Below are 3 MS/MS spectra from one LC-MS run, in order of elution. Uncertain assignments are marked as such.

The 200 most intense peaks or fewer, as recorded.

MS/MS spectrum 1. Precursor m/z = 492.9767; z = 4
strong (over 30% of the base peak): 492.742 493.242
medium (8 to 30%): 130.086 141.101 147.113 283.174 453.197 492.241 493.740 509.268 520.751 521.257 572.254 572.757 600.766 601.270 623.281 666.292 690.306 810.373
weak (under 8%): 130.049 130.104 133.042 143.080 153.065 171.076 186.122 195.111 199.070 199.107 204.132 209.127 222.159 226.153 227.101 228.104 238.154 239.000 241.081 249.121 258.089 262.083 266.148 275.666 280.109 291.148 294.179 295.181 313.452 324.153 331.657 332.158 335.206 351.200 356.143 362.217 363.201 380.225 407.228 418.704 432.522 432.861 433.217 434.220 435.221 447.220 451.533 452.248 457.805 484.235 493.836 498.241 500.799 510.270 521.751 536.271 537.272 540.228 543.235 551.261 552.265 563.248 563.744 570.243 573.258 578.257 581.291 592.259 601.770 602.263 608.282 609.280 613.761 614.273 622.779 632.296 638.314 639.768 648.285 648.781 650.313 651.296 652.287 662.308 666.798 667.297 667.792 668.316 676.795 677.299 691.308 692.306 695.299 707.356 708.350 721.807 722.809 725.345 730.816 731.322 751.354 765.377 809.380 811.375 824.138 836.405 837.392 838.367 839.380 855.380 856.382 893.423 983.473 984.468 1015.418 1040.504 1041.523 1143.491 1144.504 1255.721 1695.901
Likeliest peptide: [Carbamidomethyl]-KPPEESTC[Carbamidomethyl]FERPC[Carbamidomethyl]FK
Chance of being right: 65%
Other candidates: K[Carbamidomethyl]PPEESTC[Carbamidomethyl]FERPC[Carbamidomethyl]FK (25%)
From protein: ADAMTS-like protein 2 (Adamtsl2, Q7TSK7)
Position in protein: 848-862
Measured neutral mass: 1967.878 Da
Fragment ions under the best match: y1 147.113, y2 294.179, y4 551.261, y5 707.356, y6 836.405, y6²⁺ 418.704, y7 983.473, y8 1143.491, y8²⁺ 572.254, y9²⁺ 622.779, y10²⁺ 666.292, y11²⁺ 730.816, b1 186.122, b2 283.174, b3 380.225, b4 509.268, b5 638.314, b6 725.345, b13²⁺ 838.367, y1-NH3 130.086, y8-H2O²⁺ 563.248, y8-NH3²⁺ 563.744, y9-H2O²⁺ 613.761, y9-NH3²⁺ 614.273, y11-H2O²⁺ 721.807, b2-NH3 266.148, b3-H2O 362.217, b3-NH3 363.201, internal PPE 324.153, internal PEE 356.143, internal FER 433.217, internal PPEE 453.197, internal PPEES 540.228, internal ERPC[Carbamidomethyl] 543.235, C(cam) immonium 133.042, y2 isotope 295.181, internal FER isotope 434.220, b4 isotope 510.270, y4 isotope 552.265, y8²⁺ isotope 572.757, y8²⁺ 2nd isotope 573.258, y9²⁺ isotope 623.281, y10²⁺ isotope 666.798, y10²⁺ 2nd isotope 667.297, y10²⁺ 3rd isotope 667.792, y11²⁺ isotope 731.322, y7 isotope 984.468, y8 isotope 1144.504

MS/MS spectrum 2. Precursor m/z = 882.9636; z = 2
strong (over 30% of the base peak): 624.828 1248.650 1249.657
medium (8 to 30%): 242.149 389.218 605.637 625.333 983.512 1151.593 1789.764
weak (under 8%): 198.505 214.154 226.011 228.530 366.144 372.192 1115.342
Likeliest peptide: QLFQPPAPEVELGPSR
Chance of being right: 90%
Other candidates: none found
Modifications: none
Chemical formula: C80H125N21O24
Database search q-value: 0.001
From protein: ADAMTS-like protein 2 (Adamtsl2, Q7TSK7)
Position in protein: 391-406
Measured neutral mass: 1763.913 Da
Cleavage: one end was not made by the enzyme
Order not fixed by the main ion series: Q1-L2, P6-A7, P8-R16
Fragment ions: y9 983.512, y11 1151.593, y12 1248.650, y12²⁺ 624.828, b2 242.149, b3 389.218, b3-NH3 372.192, a2 214.154, y12²⁺ isotope 625.333, y12 isotope 1249.657

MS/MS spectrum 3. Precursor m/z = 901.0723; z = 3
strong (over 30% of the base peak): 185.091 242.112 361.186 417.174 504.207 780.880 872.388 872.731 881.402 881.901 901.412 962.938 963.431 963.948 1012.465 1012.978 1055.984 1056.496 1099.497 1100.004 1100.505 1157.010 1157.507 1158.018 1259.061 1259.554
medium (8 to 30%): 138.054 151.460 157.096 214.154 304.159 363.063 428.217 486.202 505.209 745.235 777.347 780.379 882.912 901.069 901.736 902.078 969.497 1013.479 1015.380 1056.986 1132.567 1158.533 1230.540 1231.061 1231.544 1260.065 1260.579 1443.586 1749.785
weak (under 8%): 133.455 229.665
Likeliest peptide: SPGFDSSVYSDLC[Carbamidomethyl]EATEAVRPEER
Chance of being right: 90%
Other candidates: none found
Modifications: carbamidomethylation on C13
Chemical formula: C113H173N31O44S
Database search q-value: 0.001
From protein: ADAMTS-like protein 2 (Adamtsl2, Q7TSK7)
Position in protein: 660-683
Measured neutral mass: 2700.195 Da
Cleavage: one end was not made by the enzyme
Order not fixed by the main ion series: S1-P2, S10-D11, L12-E22, E23-R24
Fragment ions: y2 304.159, y13²⁺ 780.379, y15²⁺ 881.402, y16²⁺ 962.938, y17²⁺ 1012.465, y18²⁺ 1055.984, y19²⁺ 1099.497, y20²⁺ 1157.010, y21²⁺ 1230.540, y22²⁺ 1259.061, b2 185.091, b3 242.112, b5 504.207, b8 777.347, y15-H2O²⁺ 872.388, b5-H2O 486.202, a2 157.096, prec³⁺ 901.069, internal PGFD 417.174, b5 isotope 505.209, y13²⁺ isotope 780.880, y15²⁺ isotope 881.901, y19²⁺ isotope 1100.004, y19²⁺ 2nd isotope 1100.505, y20²⁺ isotope 1157.507, y20²⁺ 2nd isotope 1158.018, y22²⁺ isotope 1259.554, y22²⁺ 2nd isotope 1260.065

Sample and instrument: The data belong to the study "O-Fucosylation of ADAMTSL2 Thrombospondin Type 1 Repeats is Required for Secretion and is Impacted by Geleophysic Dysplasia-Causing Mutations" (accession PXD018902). Organism(s): Mus musculus. Experimental condition: strain: HEK293T (expression host); material: purified recombinant ADAMTSL2-Myc-6xHis protein. Proteolysis was carried out with trypsin. The measurements used Q Exactive as the mass spectrometer and HCD for fragmentation.